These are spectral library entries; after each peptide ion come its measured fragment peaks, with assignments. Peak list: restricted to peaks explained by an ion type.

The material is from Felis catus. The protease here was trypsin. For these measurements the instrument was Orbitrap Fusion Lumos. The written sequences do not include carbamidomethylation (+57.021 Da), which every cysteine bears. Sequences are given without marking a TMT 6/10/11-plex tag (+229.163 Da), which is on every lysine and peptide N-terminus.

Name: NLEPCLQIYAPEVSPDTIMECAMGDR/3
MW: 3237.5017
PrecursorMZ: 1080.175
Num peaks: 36
101.071 36 imm(Q)
136.075 90 imm(Y)
175.118 130 y(1)
199.107 136 int. EP-CO
213.086 47 int. PD
227.102 365 int. EP
230.095 67 int. PC-CO
242.149 109 int. LQ
258.090 57 int. PC
298.140 80 int. APE
314.134 89 int. PDT
326.170 126 int. PEV
344.213 88 b(1)
371.174 94 int. PCL
413.203 82 int. PEVS
457.296 130 b(2)
499.232 197 int. PCLQ
549.245 51 y(5)
558.344 70 a(3)
586.339 999 b(3)
709.275 75 y(6)
815.427 72 a(5)
838.314 92 y(7)
843.421 577 b(5)
928.511 74 a(6)
956.505 303 b(6)
969.355 162 y(8)
1056.567 51 a(7)
1084.563 552 b(7)
1183.486 225 y(10)
1197.648 200 b(8)
1360.711 134 b(9)
1395.564 270 y(12)
1431.744 82 b(10)
1482.597 195 y(13)
1807.769 98 y(16)
Assignment confidence: high, 99%

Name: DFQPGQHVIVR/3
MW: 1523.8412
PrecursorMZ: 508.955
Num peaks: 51
101.071 117 imm(Q)
110.071 427 imm(H)
120.080 79 imm(F)
158.092 41 y(1)-NH3
175.118 241 y(1)
185.164 28 int. VI-CO
209.139 87 int. HV-CO
213.159 44 int. VI
230.170 155 cleaved tag
237.134 80 int. HV
257.160 77 y(2)-NH3
274.187 95 y(2)
283.139 105 int. QPG
312.202 260 y(5)²⁺
345.196 248 b(1)
350.217 27 int. HVI
367.718 44 y(6)-NH3²⁺
387.270 366 y(3)
404.742 31 y(7)²⁺
420.198 40 int. PGQH
422.214 31 int. GQHV
444.755 63 y(8)-NH3²⁺
453.268 172 y(8)²⁺
464.269 133 a(2)
486.338 598 y(4)
492.264 494 b(2)
502.947 31 precursor-H2O³⁺
503.278 133 precursor-NH3³⁺
511.255 28 b(7)-H2O²⁺
511.747 71 b(7)-NH3²⁺
519.264 34 int. PGQHV
520.260 157 b(7)²⁺
569.794 60 b(8)²⁺
592.327 205 a(3)
603.296 84 b(3)-NH3
606.371 45 y(5)-NH3
620.322 999 b(3)
623.397 591 y(5)
626.335 22 b(9)²⁺
717.375 28 b(4)
734.428 96 y(6)-NH3
746.398 30 a(5)
751.454 184 y(6)
757.367 59 b(5)-NH3
774.395 297 b(5)
808.475 243 y(7)
874.458 87 a(6)
885.426 80 b(6)-NH3
888.500 69 y(8)-NH3
902.452 305 b(6)
905.527 380 y(8)
Assignment confidence: high, 99%

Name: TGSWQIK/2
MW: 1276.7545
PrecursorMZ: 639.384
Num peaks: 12
230.170 999 cleaved tag
331.218 120 b(1)
376.275 640 y(1)
388.241 68 b(2)
475.270 113 b(3)
489.360 189 y(2)
617.419 125 y(3)
630.371 171 precursor-H2O²⁺
661.349 84 b(4)
789.404 224 b(5)
902.486 144 b(6)
947.550 147 y(6)
Assignment confidence: high, 99%